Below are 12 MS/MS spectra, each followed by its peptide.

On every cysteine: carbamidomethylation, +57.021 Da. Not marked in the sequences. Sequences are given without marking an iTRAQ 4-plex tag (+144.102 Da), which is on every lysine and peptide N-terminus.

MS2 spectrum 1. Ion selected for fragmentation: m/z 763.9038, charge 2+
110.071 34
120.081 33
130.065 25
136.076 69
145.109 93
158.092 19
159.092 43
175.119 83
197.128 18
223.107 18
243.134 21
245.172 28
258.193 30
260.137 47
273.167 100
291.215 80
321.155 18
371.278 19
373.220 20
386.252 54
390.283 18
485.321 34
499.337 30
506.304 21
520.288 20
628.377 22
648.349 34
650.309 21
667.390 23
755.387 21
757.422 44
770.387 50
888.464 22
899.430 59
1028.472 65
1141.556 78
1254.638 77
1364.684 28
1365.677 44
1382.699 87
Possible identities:
1. QLLEEMLTSYR (0.99)
Chemical formula: C64[13C]3H111N16[15N]O21S | Backbone bonds with an ion: 7 of 10 | Species: Mus musculus
Fragment assignments: 175.119 is y1 +R, 770.387 is y6, 899.430 is y7 +E, 1028.472 is y8 +E, 1141.556 is y9 +L, 1254.638 is y10 +L, 273.167 is b1 +Q, 386.252 is b2 +L, 499.337 is b3 +L, 628.377 is b4 +E, 757.422 is b5 +E, 888.464 is b6 +M, 158.092 is y1-17, 321.155 is y2-17, 245.172 is a1, 755.387 is precursor-17^2+, 243.134 is int LE, 136.076 is immonium Y, 145.109 is cleaved tag

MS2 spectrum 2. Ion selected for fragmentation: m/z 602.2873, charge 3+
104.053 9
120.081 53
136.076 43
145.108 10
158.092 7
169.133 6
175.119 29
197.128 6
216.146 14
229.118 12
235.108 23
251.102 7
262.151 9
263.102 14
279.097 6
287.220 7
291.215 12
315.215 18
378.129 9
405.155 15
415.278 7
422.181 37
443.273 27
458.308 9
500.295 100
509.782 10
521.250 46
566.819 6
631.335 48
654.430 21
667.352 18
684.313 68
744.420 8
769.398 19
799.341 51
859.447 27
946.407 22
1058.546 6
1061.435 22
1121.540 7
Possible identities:
1. AVQGMLDFDYVCSR (0.99)
Chemical formula: C75[13C]3H121N20[15N]O24S2 | Backbone bonds with an ion: 13 of 13 | Species: Mus musculus
Fragment assignments: 175.119 is y1 +R, 262.151 is y2 +S, 422.181 is y3 +C, 521.250 is y4 +V, 684.313 is y5 +Y, 799.341 is y6 +D, 946.407 is y7 +F, 1061.435 is y8 +D, 216.146 is b1 +A, 315.215 is b2 +V, 443.273 is b3 +Q, 500.295 is b4 +G, 631.335 is b5 +M, 744.420 is b6 +L, 859.447 is b7 +D, 1121.540 is b9 +FD, 158.092 is y1-17, 405.155 is y3-17, 287.220 is a2, 415.278 is a3, 229.118 is int LD, 235.108 is int DF-28, 251.102 is int DY-28, 263.102 is int DF, 279.097 is int DY, 378.129 is int DFD, 104.053 is immonium M, 120.081 is immonium F, 136.076 is immonium Y, 145.108 is cleaved tag

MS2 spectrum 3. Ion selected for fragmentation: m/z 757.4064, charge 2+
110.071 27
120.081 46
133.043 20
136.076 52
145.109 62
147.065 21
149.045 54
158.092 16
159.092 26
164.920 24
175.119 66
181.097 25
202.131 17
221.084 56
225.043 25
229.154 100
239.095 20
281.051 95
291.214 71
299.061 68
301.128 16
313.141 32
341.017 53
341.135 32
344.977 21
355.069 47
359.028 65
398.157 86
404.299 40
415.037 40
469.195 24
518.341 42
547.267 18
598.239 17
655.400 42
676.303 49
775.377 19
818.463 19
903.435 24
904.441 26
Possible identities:
1. CLEEVQALPTPL (0.90)
Chemical formula: C64[13C]3H112N15[15N]O21S | Backbone bonds with an ion: 5 of 11 | Species: Mus musculus
Fragment assignments: 229.154 is y2 +PL, 547.267 is b3 +CLE, 676.303 is b4 +E, 775.377 is b5 +V, 903.435 is b6 +Q, 133.043 is immonium C(cam), 145.109 is cleaved tag, 904.441 is b6 isotope

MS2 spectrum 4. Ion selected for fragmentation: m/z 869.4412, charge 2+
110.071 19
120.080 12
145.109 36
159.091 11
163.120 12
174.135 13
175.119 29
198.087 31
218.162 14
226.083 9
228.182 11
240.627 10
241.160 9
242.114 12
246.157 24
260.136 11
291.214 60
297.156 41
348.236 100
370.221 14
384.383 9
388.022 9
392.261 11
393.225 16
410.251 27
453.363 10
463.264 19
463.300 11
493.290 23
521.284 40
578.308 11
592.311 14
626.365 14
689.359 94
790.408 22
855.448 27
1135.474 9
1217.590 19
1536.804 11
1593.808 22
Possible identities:
1. TFQPGSWTPEDGK (0.99)
Chemical formula: C73[13C]6H116N18[15N]2O24 | Backbone bonds with an ion: 9 of 12 | Species: Mus musculus
Fragment assignments: 291.214 is y1 +K, 348.236 is y2 +G, 463.264 is y3 +D, 592.311 is y4 +E, 689.359 is y5 +P, 790.408 is y6 +T, 1217.590 is y10, 246.157 is b1 +T, 393.225 is b2 +F, 521.284 is b3 +Q, 218.162 is a1, 493.290 is a3, 242.114 is int PGS, 120.080 is immonium F, 159.091 is immonium W, 145.109 is cleaved tag

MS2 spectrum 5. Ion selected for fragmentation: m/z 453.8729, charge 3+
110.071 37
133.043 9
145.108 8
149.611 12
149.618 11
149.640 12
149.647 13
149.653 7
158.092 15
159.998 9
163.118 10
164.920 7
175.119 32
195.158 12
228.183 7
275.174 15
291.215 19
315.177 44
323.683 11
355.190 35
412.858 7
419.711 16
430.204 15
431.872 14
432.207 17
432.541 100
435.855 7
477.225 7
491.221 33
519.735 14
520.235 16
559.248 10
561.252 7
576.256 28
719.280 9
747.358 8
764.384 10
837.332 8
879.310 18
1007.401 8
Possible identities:
1. KCCEDGM[Oxidation]R (0.90)
Chemical formula: C46[13C]6H90N16[15N]2O18S3 | Backbone bonds with an ion: 3 of 7
Fragment assignments: 175.119 is y1 +R, 491.221 is b5^2+, 519.735 is b6^2+ +G, 158.092 is y1-17, 315.177 is y3-64, 430.204 is y4-64, 559.248 is y5-64, 719.280 is y6-64, 879.310 is y7-64, 432.541 is precursor-64^3+, 133.043 is immonium C(cam), 145.108 is cleaved tag, 520.235 is b6^2+ isotope

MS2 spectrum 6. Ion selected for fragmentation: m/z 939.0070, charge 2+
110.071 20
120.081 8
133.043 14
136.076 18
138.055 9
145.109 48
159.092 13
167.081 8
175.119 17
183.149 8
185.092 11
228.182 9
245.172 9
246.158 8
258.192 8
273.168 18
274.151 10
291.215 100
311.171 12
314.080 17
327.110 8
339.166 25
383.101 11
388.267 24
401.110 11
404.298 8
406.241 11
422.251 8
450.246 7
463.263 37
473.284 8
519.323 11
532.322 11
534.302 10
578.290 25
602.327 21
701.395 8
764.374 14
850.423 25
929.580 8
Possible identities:
1. QPLSSMCPSIILDK (0.90)
Chemical formula: C76[13C]6H141N19[15N]2O24S2 | Backbone bonds with an ion: 5 of 13 | Species: Mus musculus
Fragment assignments: 291.215 is y1 +K, 406.241 is y2 +D, 519.323 is y3 +L, 929.580 is y7, 273.168 is b1 +Q, 245.172 is a1, 133.043 is immonium C(cam), 145.109 is cleaved tag

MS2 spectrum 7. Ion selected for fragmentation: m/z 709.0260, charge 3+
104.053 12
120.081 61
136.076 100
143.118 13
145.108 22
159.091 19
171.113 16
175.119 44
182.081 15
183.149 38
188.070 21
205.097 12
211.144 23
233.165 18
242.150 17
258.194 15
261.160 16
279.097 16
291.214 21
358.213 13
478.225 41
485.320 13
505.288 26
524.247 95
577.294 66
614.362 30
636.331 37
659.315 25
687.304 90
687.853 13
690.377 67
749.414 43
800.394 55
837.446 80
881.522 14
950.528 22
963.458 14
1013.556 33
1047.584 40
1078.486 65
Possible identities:
1. TYDYLYDPLFIVSSER (0.99)
Chemical formula: C97[13C]3H145N20[15N]O30 | Backbone bonds with an ion: 11 of 15 | Species: Mus musculus
Fragment assignments: 175.119 is y1 +R, 478.225 is y4 +SSE, 577.294 is y5 +V, 690.377 is y6 +I, 837.446 is y7 +F, 950.528 is y8 +L, 1047.584 is y9 +P, 524.247 is b3 +TYD, 687.304 is b4 +Y, 800.394 is b5 +L, 963.458 is b6 +Y, 1078.486 is b7 +D, 659.315 is a4, 183.149 is int PL-28, 211.144 is int PL, 233.165 is int LF-28, 261.160 is int LF, 279.097 is int YD, 358.213 is int PLF, 120.081 is immonium F, 136.076 is immonium Y, 145.108 is cleaved tag

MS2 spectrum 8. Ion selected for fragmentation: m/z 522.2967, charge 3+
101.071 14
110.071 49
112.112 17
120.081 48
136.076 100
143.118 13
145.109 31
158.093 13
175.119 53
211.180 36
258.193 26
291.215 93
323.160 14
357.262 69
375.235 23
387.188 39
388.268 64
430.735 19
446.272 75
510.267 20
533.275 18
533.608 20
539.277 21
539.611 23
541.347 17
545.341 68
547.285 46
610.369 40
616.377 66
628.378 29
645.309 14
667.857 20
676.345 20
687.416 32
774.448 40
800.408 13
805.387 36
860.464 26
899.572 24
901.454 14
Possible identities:
1. LVPSSYSAAVASLR (0.99)
Chemical formula: C67[13C]3H117N18[15N]O21 | Backbone bonds with an ion: 11 of 13 | Species: Mus musculus
Fragment assignments: 175.119 is y1 +R, 375.235 is y3 +SL, 446.272 is y4 +A, 545.341 is y5 +V, 616.377 is y6 +A, 687.416 is y7 +A, 774.448 is y8 +S, 258.193 is b1 +L, 357.262 is b2 +V, 541.347 is b4 +PS, 628.378 is b5 +S, 158.093 is y1-17, 547.285 is y11-18^2+, 610.369 is b5-18, 860.464 is b7-18, 136.076 is immonium Y, 145.109 is cleaved tag

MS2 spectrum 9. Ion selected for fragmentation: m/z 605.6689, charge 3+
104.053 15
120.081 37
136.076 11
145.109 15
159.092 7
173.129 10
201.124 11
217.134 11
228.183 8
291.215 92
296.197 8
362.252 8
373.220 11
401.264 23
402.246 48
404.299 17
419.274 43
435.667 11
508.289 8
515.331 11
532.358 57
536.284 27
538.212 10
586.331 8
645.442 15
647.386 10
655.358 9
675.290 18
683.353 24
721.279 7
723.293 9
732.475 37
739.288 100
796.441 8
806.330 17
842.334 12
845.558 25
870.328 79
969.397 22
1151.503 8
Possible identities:
1. DIYFLPFQDQLK (0.99)
Chemical formula: C82[13C]6H131N17[15N]2O22 | Backbone bonds with an ion: 8 of 11 | Species: Mus musculus
Fragment assignments: 291.215 is y1 +K, 404.299 is y2 +L, 532.358 is y3 +Q, 647.386 is y4 +D, 373.220 is b2 +DI, 536.284 is b3 +Y, 683.353 is b4 +F, 796.441 is b5 +L, 515.331 is y3-17, 508.289 is a3, 655.358 is a4, 120.081 is immonium F, 136.076 is immonium Y, 145.109 is cleaved tag

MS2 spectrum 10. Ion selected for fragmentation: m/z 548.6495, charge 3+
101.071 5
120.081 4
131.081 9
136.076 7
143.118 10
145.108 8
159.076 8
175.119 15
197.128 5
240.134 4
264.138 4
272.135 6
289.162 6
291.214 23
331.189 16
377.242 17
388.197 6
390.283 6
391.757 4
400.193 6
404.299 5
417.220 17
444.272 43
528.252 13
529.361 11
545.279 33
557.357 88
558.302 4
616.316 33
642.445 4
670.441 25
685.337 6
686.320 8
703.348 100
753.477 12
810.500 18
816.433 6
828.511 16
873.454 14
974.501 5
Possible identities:
1. WLLLTGISAQQNR (0.99)
Chemical formula: C71[13C]3H122N21[15N]O20 | Backbone bonds with an ion: 12 of 12
Fragment assignments: 175.119 is y1 +R, 289.162 is y2 +N, 417.220 is y3 +Q, 545.279 is y4 +Q, 616.316 is y5 +A, 703.348 is y6 +S, 816.433 is y7 +I, 873.454 is y8 +G, 974.501 is y9 +T, 331.189 is b1 +W, 444.272 is b2 +L, 557.357 is b3 +L, 670.441 is b4 +L, 828.511 is b6 +TG, 272.135 is y2-17, 400.193 is y3-17, 528.252 is y4-17, 685.337 is y6-18, 686.320 is y6-17, 753.477 is b5-18, 810.500 is b6-18, 529.361 is a3, 642.445 is a4, 131.081 is int TG-28, 159.076 is int TG, 101.071 is immonium Q, 145.108 is cleaved tag

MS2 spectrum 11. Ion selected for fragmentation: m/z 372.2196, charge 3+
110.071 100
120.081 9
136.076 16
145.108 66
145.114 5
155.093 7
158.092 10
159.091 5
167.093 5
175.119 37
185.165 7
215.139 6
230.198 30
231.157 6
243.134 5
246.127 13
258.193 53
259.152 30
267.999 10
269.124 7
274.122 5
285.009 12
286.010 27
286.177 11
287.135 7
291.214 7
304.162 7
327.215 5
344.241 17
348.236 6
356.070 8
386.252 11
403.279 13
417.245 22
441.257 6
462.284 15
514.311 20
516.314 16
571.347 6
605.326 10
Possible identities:
1. LFGHVLER (0.99)
Chemical formula: C49[13C]3H83N14[15N]O12 | Backbone bonds with an ion: 6 of 7 | Species: Mus musculus
Fragment assignments: 175.119 is y1 +R, 304.162 is y2 +E, 417.245 is y3 +L, 516.314 is y4 +V, 258.193 is b1 +L, 462.284 is b3 +FG, 158.092 is y1-17, 287.135 is y2-17, 230.198 is a1, 215.139 is int LE-28, 243.134 is int LE, 110.071 is immonium H, 120.081 is immonium F, 145.108 is cleaved tag

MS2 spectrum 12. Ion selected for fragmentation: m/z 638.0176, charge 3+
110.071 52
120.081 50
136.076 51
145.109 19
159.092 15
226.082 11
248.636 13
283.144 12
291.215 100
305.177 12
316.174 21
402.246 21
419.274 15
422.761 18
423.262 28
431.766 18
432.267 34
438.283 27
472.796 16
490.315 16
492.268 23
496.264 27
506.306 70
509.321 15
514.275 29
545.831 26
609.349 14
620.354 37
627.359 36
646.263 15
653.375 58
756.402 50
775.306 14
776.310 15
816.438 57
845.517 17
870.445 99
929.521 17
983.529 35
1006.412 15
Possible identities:
1. GNPTLENLLYFSQK (0.99)
Chemical formula: C82[13C]6H138N20[15N]2O25 | Backbone bonds with an ion: 11 of 13 | Species: Mus musculus
Fragment assignments: 291.215 is y1 +K, 419.274 is y2 +Q, 506.306 is y3 +S, 653.375 is y4 +F, 816.438 is y5 +Y, 929.521 is y6 +L, 316.174 is b2 +GN, 514.275 is b4 +PT, 627.359 is b5 +L, 756.402 is b6 +E, 870.445 is b7 +N, 983.529 is b8 +L, 402.246 is y2-17, 496.264 is b4-18, 609.349 is b5-18, 120.081 is immonium F, 136.076 is immonium Y, 145.109 is cleaved tag

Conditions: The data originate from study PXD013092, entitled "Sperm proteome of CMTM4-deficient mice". Sample organism: Mus musculus. The sample: material: sperm; itraq mix: Cmtm4 knockout and wild type. The peptides come from proteins digested with trypsin. Source instrument: Q Exactive.